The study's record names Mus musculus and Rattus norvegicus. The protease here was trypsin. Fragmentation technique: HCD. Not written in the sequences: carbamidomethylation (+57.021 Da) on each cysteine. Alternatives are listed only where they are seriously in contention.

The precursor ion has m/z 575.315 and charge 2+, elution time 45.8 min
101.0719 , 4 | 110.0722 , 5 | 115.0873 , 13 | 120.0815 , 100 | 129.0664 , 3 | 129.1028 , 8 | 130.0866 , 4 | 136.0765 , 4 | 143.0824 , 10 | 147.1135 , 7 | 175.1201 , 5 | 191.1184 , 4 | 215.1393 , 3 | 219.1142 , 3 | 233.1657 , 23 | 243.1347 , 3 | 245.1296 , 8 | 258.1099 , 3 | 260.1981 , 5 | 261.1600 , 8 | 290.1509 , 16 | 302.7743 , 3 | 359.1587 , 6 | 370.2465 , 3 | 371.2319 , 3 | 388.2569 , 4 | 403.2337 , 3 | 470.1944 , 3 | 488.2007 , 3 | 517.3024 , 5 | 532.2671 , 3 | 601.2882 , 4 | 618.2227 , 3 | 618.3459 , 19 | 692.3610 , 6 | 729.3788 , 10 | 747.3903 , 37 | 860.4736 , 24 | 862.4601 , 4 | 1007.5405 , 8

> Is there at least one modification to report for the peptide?
No modification to report.

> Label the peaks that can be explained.
y1 +K 147.1135, y2 +L 260.1981, y3 +Q 388.2569, y4 +E 517.3024, y5 +T 618.3459, y6 +E 747.3903, y7 +L 860.4736, y8 +F 1007.5405, b2 +AA 143.0824, b3 +F 290.1509, b4 +L 403.2337, y1-H2O 129.1028, y1-NH3 130.0866, y3-H2O 370.2465, y3-NH3 371.2319, y6-H2O 729.3788, a2 115.0873, internal AF-CO 191.1184, internal LE-CO 215.1393, internal AF 219.1142, internal FL-CO 233.1657, internal LE 243.1347, internal EQ 258.1099, internal FL 261.1600, internal TEQ 359.1587, internal ETEQ 488.2007, imm Q 101.0719, imm F 120.0815

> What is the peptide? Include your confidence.
AAFLETEQLK (confidence 99%)

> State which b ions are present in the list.
b2, b3 and b4.

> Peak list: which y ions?
y1, y2, y3, y4, y5, y6, y7 and y8.

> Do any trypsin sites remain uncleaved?
No missed cleavages.

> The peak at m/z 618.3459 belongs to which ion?
The ion y5 gives the peak at m/z 618.3459; it corresponds to the last 5 residues (TEQLK), charge 1+.